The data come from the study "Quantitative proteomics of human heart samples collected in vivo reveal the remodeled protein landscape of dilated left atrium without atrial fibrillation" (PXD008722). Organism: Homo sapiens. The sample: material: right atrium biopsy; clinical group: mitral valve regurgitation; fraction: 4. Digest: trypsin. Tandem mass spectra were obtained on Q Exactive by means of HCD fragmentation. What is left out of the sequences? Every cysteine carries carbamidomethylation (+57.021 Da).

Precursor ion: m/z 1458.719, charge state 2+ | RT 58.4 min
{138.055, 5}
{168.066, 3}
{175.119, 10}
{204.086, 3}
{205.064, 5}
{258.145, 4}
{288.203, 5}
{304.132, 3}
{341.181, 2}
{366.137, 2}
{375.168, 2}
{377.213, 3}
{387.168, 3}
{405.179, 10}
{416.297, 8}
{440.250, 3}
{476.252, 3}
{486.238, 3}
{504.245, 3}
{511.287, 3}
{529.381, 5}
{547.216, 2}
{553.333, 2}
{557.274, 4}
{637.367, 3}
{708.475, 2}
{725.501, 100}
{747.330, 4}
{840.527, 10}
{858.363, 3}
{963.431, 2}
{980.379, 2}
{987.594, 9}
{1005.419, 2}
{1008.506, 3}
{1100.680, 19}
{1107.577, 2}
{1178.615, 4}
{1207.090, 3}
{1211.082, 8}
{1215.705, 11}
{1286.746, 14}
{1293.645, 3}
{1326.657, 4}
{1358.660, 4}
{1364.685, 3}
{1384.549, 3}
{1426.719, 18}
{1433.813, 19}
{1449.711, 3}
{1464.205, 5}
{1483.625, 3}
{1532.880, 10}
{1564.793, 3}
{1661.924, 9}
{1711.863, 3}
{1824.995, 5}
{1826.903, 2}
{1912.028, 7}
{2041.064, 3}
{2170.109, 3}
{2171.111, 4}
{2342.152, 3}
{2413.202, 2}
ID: TVGM[Oxidation]VAGDEESYEVFADLFDPVIKLR 99%
Mods: oxidation on M4
Calculated mass: 2915.4263 Da
Intensity explained: 85%
Bonds covered: 22 of 25
Measured neutral mass: 2915.423 Da
Order not shown by the fragments: T1-V2, G7-D8, P21-V22
Labelled peaks: y6 = 725.501; y12 = 1433.813; y9 = 1100.680; precursor-CH4SO++ = 1426.719; y11 = 1286.746; y10 = 1215.705; y7 = 840.527; y13 = 1532.880; y1 = 175.119; b4 = 405.179; y8 = 987.594; y14 = 1661.924; y3 = 416.297; y16 = 1912.028; y4 = 529.381; GM[Oxidation] internal = 205.064; y2 = 288.203; y15 = 1824.995; y18 iso1 = 2171.111; b8 = 747.330; b3 = 258.145; b6-H2O = 557.274; y24-CH4SO++ = 1326.657; y24++ = 1358.660; VGM[Oxidation] internal = 304.132; precursor-H2O++ = 1449.711; b5-H2O = 486.238; b5 = 504.245; y20 = 2342.152; b6-CH4SO = 511.287; a5 = 476.252; b4-H2O = 387.168; y17 = 2041.064; y18 = 2170.109; y21++ = 1207.090; b5-CH4SO = 440.250; b9-H2O = 858.363; b14 = 1483.625; b13 = 1384.549; y21 = 2413.202; y6-NH3 = 708.475; b10 = 1005.419; b4-CH4SO = 341.181; GM[Oxidation]VA internal = 375.168